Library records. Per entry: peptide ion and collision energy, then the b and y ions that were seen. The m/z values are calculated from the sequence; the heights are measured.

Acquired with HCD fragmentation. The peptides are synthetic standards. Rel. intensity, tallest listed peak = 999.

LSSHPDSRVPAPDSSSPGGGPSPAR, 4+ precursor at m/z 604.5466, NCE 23
175.119 38 y1
201.123 17 b2
264.150 243 y5++
292.661 61 y6++
321.172 29 y7++
343.209 59 y3
398.209 999 y9++
430.241 39 y4
441.725 60 y10++
527.294 201 y5
584.315 78 y6
586.271 59 y13++
592.283 84 b18+++
611.290 83 b19+++
630.298 172 b20+++
641.337 116 y7
680.336 29 b13++
698.358 178 y8
723.852 69 b14++
767.368 123 b15++
768.376 34 y17++
795.411 154 y9
810.884 583 b16++
887.921 85 b18++
916.432 81 b19++
944.943 131 b20++

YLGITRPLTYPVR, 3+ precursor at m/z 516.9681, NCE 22
175.119 2 y1
186.124 1 y3++
267.655 1 y4++
277.155 115 b2
334.176 16 b3
352.708 1 b6++
371.240 5 y3
423.248 1 y7++
447.260 6 b4
457.777 2 b8++
501.298 6 y8++
508.300 2 b9++
534.303 2 y4
548.308 1 b5
551.822 74 y9++
589.832 1 b10++
608.364 28 y10++
635.351 3 y5
636.875 999 y11++
693.417 87 y12++
704.409 1 b6
748.435 1 y6
845.488 3 y7

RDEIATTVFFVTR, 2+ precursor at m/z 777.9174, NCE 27
175.119 999 y1
272.135 544 b2
276.167 138 y2
401.178 628 b3
443.735 141 b8++
514.262 128 b4
517.269 345 b9++
522.303 99 y4
585.299 145 b5
590.803 120 b10++
690.862 111 b12++
787.394 132 b7
886.463 326 b8
970.536 152 y8
1033.531 289 b9
1041.573 183 y9
1154.657 592 y10
1180.600 334 b10
1279.668 233 b11
1283.699 467 y11
1380.716 428 b12
1398.726 424 y12

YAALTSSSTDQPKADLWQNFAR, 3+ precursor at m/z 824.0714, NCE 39
175.119 682 y1
235.108 999 b2
246.156 126 y2
306.145 453 b3
507.267 85 y4
635.326 122 y5
821.405 209 y6
825.404 168 b16++
934.489 275 y7
1049.516 158 y8
1120.553 167 y9
1248.648 82 y10
1345.701 235 y11

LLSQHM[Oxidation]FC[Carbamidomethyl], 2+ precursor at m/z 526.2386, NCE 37
179.048 999 y1
227.175 508 b2
314.207 22 b3
326.117 179 y2
413.155 68 y6++
473.152 212 y3
579.325 82 b5
610.211 702 y4
726.360 64 b6
738.270 45 y5
825.302 600 y6
938.386 139 y7

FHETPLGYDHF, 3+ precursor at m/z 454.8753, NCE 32
166.086 941 y1
285.135 523 b2
303.145 411 y2
414.177 257 b3
418.172 244 y3
515.225 999 b4
581.235 88 y4
638.257 548 y5
751.341 76 y6

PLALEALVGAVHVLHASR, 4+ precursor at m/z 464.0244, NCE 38
175.119 113 y1
211.144 253 b2
228.138 142 y6+++
262.151 69 y2
282.181 531 b3
330.526 36 y9+++
333.188 239 y3
395.265 233 b4
410.233 718 y7++
459.767 141 y8++
470.247 410 y4
495.286 95 y9++
523.796 718 y10++
524.308 624 b5
573.331 270 y11++
583.331 999 y5
595.345 612 b6
665.391 89 y13++
682.399 784 y6
708.429 119 b7
819.458 444 y7
918.527 55 y8
1046.585 91 y10

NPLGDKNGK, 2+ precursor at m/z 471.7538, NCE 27
147.113 69 y1
204.134 41 y2
212.103 156 b2
309.664 9 y6++
318.177 59 y3
325.187 211 b3
366.206 207 y7++
382.208 22 b4
414.732 999 y8++
446.272 79 y4
497.235 33 b5
561.299 61 y5
618.321 718 y6
625.330 12 b6
731.405 274 y7
739.373 15 b7
796.395 25 b8
828.457 63 y8

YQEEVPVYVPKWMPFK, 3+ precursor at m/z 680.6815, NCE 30
147.113 73 y1
292.129 367 b2
294.181 14 y2
391.234 176 y3
421.172 61 b3
467.254 130 y7++
516.789 32 y8++
522.274 41 y4
550.214 44 b4
598.320 45 y9++
647.854 27 y10++
649.283 49 b5
696.381 999 y11++
708.354 60 y5
745.915 140 y12++
810.436 46 y13++
836.449 29 y6
845.404 51 b7
874.958 172 y14++
933.502 567 y7
1008.467 32 b8
1032.570 109 y8
1195.633 151 y9
1294.702 34 y10
1391.754 219 y11

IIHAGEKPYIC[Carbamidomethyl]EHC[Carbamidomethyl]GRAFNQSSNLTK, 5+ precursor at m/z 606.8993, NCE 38
147.113 898 y1
227.175 154 b2
248.160 999 y2
361.245 222 y3
364.234 837 b3
435.271 73 b4
475.287 104 y4
492.293 75 b5
540.595 45 y14+++
562.320 191 y5
570.269 25 b14+++
589.276 19 b15+++
621.336 125 b6
636.953 68 y16+++
641.310 18 b16+++
649.352 199 y6
674.648 63 y17+++
729.002 60 y18+++
741.860 205 y13++
749.430 27 b7
752.026 25 b19+++
761.353 106 y19+++
810.389 150 y14++
874.910 103 y15++
891.453 37 y8
954.926 193 y16++
1011.468 105 y17++
1092.999 68 y18++
1141.526 127 y19++